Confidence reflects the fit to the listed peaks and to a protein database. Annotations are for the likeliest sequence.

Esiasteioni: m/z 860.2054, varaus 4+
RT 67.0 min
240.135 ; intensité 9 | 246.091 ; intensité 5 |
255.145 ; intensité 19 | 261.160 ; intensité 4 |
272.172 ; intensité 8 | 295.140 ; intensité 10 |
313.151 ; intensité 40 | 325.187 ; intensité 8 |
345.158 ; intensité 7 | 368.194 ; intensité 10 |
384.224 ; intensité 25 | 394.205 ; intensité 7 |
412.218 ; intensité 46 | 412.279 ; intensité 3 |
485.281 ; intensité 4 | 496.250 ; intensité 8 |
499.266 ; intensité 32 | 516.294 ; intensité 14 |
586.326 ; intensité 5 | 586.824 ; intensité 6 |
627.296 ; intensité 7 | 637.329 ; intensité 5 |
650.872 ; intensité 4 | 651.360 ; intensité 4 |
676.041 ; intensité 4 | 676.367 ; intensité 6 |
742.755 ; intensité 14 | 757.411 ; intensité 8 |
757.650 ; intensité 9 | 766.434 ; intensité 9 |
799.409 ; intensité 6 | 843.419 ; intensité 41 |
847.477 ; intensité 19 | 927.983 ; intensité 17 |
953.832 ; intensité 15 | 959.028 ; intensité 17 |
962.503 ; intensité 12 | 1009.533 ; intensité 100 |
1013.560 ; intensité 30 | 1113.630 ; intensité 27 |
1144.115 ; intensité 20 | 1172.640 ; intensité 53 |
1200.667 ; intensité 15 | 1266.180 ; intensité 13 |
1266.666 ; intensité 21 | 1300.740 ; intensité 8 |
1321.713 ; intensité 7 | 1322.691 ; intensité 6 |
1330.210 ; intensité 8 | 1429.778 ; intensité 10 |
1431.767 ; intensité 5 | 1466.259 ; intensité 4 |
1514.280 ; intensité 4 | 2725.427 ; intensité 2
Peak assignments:
y(7): 847.477
y(8): 962.503
y(10): 1172.640
y(10) 2+: 586.824
y(11): 1300.740
y(11) 2+: 650.872
y(12): 1429.778
y(17) 2+: 1013.560
y(17) 3+: 676.041
y(19) 2+: 1144.115
y(20) 2+: 1200.667
y(21) 2+: 1266.180
y(22) 2+: 1330.210
y(26) 3+: 1009.533
b(3): 313.151
b(4): 412.218
b(3)-H2O: 295.140
b(4)-H2O: 394.205
a(4): 384.224
internal PAA: 240.135
internal PQV: 325.187
internal PAAQ: 368.194
internal PAAQQ: 496.250
internal PAAQQM: 627.296
Matches:
* SPQVPAAQQMLNFPEKNKEKPIDLQNFGLR, probability 0.90
PTMs: none
Molecular formula: C153H245N43O45S
Precursor mass error: -0.0 ppm
Neutral mass: 3436.792 Da
Order not shown by the fragments: S1-Q3, P5-Q8, N12-F13, P14-K18, P21-I22, L24-R30

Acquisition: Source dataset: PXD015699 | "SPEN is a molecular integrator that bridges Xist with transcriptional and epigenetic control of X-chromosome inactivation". The sample was obtained from Mus musculus. Recorded for this sample: material: nuclear extract; extract: GFP-trap immunoprecipitate. The protease used was trypsin. Data were collected with HCD fragmentation on Q Exactive HF-X.